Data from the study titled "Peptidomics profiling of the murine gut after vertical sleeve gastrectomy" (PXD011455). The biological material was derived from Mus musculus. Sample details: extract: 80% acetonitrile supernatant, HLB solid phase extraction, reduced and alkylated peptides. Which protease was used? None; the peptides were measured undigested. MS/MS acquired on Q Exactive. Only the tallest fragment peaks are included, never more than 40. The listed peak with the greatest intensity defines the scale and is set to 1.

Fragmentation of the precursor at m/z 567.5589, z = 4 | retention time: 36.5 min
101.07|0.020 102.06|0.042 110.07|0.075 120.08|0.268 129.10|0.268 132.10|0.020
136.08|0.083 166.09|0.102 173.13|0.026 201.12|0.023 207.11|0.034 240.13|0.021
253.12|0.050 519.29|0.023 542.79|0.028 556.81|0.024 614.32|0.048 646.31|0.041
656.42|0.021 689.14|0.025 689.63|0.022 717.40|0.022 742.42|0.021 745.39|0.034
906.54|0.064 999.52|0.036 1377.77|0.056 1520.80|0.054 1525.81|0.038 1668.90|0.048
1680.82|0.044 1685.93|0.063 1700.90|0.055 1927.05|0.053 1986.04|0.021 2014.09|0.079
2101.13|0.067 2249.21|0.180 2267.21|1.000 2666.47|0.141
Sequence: VRTQEKEQIKSLNNKFASF, probability 0.90
Modified residues: none; Elemental formula: C100H163N29O31; Precursor error: -0.2 ppm; Residues whose order the peaks leave open: R2-E5, E7-Q8, K10-N14, K15-A17
Peak annotations:
m/z 166.09: y1+
m/z 253.12: y2+
m/z 1525.81: y13+
m/z 542.79: y18++++
m/z 614.32: b5+
m/z 742.42: b6+
m/z 999.52: b8+
m/z 556.81: b9++
m/z 1668.90: b14+
m/z 120.08: b2-NH3++
m/z 1927.05: b16-NH3+
m/z 2267.21: precursor+
m/z 101.07: Imm-Q
m/z 102.06: Imm-E